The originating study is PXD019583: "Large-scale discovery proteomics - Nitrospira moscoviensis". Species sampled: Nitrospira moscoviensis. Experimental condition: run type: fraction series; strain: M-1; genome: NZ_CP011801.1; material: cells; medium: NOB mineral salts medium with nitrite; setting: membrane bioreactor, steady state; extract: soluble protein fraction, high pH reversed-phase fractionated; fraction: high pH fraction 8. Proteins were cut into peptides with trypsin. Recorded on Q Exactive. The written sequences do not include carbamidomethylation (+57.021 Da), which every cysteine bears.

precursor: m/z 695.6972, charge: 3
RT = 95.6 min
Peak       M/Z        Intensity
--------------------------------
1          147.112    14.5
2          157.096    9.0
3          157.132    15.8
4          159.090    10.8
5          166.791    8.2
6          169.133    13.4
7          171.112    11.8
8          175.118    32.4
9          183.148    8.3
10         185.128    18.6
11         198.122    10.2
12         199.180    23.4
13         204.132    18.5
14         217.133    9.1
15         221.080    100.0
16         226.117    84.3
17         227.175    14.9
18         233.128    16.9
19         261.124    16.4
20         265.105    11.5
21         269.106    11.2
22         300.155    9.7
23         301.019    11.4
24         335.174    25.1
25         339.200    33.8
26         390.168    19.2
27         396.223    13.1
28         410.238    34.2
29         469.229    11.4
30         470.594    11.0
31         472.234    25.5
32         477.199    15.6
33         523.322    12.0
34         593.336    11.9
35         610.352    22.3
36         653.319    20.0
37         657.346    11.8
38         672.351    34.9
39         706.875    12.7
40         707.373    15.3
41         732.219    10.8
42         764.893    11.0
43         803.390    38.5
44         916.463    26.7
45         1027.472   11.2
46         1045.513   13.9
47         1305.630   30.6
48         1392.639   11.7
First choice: GLPQIAISPYELMSLHMGK - 99%
Mods: none
Theoretical neutral mass: 2084.0799 Da
Error: -4.8 ppm
Bond coverage: 11 of 18
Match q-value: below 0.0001
Protein: Helix-turn-helix, type 11 domain protein (NITMOv2_3588, A0A0K2GGA2)
Location: 59-77
Stretches of unproven order: G1-L2, P3-Q4, I5-S8, P9-Y10, S14-L15
Annotated peaks: 147.112 [y1], 171.112 [b2], 204.132 [y2], 335.174 [y3], 339.200 [internal LPQ], 390.168 [internal PYE], 396.223 [b4], 410.238 [internal PQIA], 472.234 [y4], 477.199 [internal SPYE], 523.322 [internal PQIAI], 610.352 [internal PQIAIS], 653.319 [y11^2], 672.351 [y6], 803.390 [y7], 916.463 [y8], 1045.513 [y9], 1305.630 [y11]